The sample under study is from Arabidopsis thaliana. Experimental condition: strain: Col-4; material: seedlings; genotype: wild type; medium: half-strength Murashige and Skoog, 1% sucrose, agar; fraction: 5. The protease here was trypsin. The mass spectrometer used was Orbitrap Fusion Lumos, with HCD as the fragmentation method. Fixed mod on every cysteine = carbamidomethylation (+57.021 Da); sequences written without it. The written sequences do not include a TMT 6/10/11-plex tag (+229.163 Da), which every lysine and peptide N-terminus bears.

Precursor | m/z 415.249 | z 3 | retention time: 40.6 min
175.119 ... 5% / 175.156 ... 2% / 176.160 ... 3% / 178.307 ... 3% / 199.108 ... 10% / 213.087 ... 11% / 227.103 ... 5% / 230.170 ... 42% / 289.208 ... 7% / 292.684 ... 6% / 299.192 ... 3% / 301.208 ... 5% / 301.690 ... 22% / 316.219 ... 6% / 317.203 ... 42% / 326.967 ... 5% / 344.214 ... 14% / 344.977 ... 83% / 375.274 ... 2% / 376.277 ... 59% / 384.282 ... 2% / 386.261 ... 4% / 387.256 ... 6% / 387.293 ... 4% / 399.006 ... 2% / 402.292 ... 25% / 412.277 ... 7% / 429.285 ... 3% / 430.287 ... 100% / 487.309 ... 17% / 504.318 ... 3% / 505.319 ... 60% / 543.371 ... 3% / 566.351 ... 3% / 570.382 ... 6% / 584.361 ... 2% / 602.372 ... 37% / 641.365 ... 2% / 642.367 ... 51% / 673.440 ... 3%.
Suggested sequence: SLPDPEK [0.98]
Molecular formula: C50[13C]8H96N10[15N]2O17
Calculated monoisotopic mass: 1242.7225 Da
Bonds covered: 5 of 6
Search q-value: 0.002
Neutral mass: 1242.725 Da
Identified fragments: 199.108 -> int PE-CO; 213.087 -> int PD; 227.103 -> int PE; 230.170 -> tag ion; 289.208 -> a1; 292.684 -> y3-H2O^2+; 301.690 -> y3^2+; 317.203 -> b1; 376.277 -> y1; 402.292 -> a2; 412.277 -> b2-H2O; 430.287 -> b2; 487.309 -> y2-H2O; 505.319 -> y2; 584.361 -> y3-H2O; 602.372 -> y3; 642.367 -> b4